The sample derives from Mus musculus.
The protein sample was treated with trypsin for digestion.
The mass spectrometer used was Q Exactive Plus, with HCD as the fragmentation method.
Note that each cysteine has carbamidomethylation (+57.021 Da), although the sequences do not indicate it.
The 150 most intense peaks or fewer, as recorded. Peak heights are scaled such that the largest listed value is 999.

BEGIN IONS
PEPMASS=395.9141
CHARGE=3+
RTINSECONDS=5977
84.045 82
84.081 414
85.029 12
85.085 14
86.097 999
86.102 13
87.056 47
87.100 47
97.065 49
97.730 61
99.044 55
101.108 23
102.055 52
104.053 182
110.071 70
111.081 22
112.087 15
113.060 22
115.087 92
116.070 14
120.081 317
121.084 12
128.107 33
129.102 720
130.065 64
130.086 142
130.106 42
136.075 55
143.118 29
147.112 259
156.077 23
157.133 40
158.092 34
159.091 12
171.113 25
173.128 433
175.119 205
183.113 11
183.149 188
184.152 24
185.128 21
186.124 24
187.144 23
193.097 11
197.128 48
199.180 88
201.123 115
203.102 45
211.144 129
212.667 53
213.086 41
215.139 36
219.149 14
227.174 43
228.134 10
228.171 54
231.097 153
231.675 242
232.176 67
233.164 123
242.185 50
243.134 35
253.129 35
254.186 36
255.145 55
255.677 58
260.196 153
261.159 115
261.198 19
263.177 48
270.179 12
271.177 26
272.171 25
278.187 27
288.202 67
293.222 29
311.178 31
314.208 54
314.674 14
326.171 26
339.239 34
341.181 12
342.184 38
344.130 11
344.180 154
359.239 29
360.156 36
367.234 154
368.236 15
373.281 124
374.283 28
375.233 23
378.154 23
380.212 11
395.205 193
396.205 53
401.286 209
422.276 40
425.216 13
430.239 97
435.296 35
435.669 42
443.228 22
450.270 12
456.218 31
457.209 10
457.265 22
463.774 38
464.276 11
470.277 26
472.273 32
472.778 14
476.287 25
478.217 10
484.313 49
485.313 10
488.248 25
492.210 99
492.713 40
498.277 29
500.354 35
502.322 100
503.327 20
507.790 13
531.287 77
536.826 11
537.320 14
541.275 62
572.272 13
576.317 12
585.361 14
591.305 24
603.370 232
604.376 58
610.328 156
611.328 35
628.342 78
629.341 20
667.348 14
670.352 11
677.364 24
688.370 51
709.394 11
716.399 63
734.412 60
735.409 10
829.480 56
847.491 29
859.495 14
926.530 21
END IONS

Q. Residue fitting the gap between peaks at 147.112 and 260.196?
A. Spacing 113.084 -> leucine or isoleucine (L/I), residue mass 113.084.

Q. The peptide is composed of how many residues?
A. The peptide is 10 residues long.

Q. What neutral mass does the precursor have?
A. Using (m/z − 1.00728) × 3, the mass is 1184.720 Da.

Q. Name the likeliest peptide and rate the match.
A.
* LKPLMTELLK, 99%

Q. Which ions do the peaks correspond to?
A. immonium E-H2O at 84.05, immonium K-NH3 at 84.08, immonium K-NH3 13C at 85.09, immonium L/I at 86.10, immonium L/I 13C at 87.10, immonium K at 101.11, immonium E at 102.06, immonium M at 104.05, y1-H2O at 129.10, y1-NH3 at 130.09, y1-H2O 13C at 130.11, y1 at 147.11, y3 2+ at 187.14, b2 at 242.19, y2 at 260.20, y2 13C at 261.20, int TEL-H2O at 326.17, b3 at 339.24, int PLM at 342.18, int TEL at 344.18, y3 at 373.28, y3 13C at 374.28, b4-NH3 at 435.30, int TELL at 457.27, b8 2+ at 463.77, b8 2+ 13C at 464.28, int KPLM at 470.28, y4-H2O at 484.31, y4-H2O 13C at 485.31, y4 at 502.32, y4 13C at 503.33, y9 2+ at 536.83, int PLMTE at 572.27, y5-H2O at 585.36, y5 at 603.37, y5 13C at 604.38, y6-H2O at 716.40, y6 at 734.41, y6 13C at 735.41, y7-H2O at 829.48, y7 at 847.49, b8 at 926.53

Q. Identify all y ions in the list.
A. y1, y2, y3, y4, y5, y6, y7 and y9.

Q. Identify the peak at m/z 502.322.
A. The ion y4 accounts for m/z 502.322: the last 4 residues (ELLK), charge 1+.